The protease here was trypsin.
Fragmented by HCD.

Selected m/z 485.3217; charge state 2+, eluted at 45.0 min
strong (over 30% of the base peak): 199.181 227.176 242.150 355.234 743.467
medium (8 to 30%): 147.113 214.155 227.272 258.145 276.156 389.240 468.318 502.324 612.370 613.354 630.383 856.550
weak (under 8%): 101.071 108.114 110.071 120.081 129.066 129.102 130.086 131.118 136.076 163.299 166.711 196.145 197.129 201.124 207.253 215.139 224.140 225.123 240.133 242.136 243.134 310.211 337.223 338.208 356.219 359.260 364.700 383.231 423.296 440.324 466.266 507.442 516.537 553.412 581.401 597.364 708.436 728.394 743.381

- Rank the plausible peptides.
  ILIQLIEK (0.99)

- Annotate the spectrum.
  199.181 -> a2 | 743.467 -> y6 | 355.234 -> int LIQ | 242.150 -> int IQ | 227.176 -> b2 | 856.550 -> y7 | 502.324 -> y4 | 630.383 -> y5 | 468.318 -> b4 | 276.156 -> y2 | 389.240 -> y3 | 613.354 -> y5-NH3 | 258.145 -> y2-H2O | 147.113 -> y1 | 214.155 -> int IQ-CO | 612.370 -> y5-H2O | 129.102 -> y1-H2O | 130.086 -> y1-NH3 | 101.071 -> Q immonium | 225.123 -> int IE-H2O | 338.208 -> int LIE-H2O | 243.134 -> int IE | 581.401 -> b5 | 440.324 -> a4 | 356.219 -> int LIE | 215.139 -> int IE-CO